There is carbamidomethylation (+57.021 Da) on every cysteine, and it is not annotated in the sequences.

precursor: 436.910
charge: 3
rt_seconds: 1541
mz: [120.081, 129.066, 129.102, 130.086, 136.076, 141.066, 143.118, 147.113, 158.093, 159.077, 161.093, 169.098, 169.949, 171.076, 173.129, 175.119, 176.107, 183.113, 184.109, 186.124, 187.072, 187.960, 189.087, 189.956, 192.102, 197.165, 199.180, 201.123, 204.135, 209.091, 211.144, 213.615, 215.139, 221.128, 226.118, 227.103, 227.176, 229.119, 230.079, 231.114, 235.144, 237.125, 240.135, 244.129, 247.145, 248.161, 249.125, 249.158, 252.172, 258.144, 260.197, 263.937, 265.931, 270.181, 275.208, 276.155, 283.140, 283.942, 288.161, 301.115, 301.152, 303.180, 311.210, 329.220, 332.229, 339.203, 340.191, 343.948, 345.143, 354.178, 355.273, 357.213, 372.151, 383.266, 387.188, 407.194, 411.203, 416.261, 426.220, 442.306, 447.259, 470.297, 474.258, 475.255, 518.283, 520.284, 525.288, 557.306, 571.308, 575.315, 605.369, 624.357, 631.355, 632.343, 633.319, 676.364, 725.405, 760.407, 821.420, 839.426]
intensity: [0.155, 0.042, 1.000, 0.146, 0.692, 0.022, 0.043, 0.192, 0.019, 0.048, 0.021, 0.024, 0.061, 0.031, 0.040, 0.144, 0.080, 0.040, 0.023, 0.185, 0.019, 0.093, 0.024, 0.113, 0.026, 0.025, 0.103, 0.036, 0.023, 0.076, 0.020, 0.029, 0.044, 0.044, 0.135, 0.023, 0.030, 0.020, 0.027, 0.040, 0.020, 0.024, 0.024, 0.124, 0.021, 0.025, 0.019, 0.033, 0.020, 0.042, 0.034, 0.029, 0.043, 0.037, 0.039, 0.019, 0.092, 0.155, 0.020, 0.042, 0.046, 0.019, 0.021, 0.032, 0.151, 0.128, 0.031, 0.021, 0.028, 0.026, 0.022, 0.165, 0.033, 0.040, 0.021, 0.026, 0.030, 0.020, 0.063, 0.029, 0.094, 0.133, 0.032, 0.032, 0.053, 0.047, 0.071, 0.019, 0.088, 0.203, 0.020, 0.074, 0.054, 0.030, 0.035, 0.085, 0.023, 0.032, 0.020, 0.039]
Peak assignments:
mz,ion
129.10,y1-18
130.09,y1-17
136.08,Y immonium
147.11,y1
226.12,b2-18
227.10,b2-17
244.13,b2
275.21,y2
288.16,y6^2
301.12,internal GADG
301.15,internal DGK
329.22,a3
332.23,y3
339.20,b3-18
345.14,internal TGAD
355.27,internal KII
357.21,b3
447.26,y4
470.30,b4
557.31,y6-18
575.32,y6
676.36,y7
821.42,y8-18
839.43,y8
Top candidate: DKIIYTGADGKK (secure, 99%)
Monoisotopic mass: 1307.7085 Da; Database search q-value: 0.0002; Observed mass: 1307.708 Da; Order taken from the database: D1-K2, G7-A8

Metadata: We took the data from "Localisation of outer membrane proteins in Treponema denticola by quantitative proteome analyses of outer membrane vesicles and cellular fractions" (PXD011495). The sample is from Treponema denticola ATCC 35405. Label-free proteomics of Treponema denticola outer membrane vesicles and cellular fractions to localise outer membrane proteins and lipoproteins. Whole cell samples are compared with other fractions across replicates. Recorded for this sample: strain: ATCC 35405. enzyme=trypsin. Spectrometer: Q Exactive.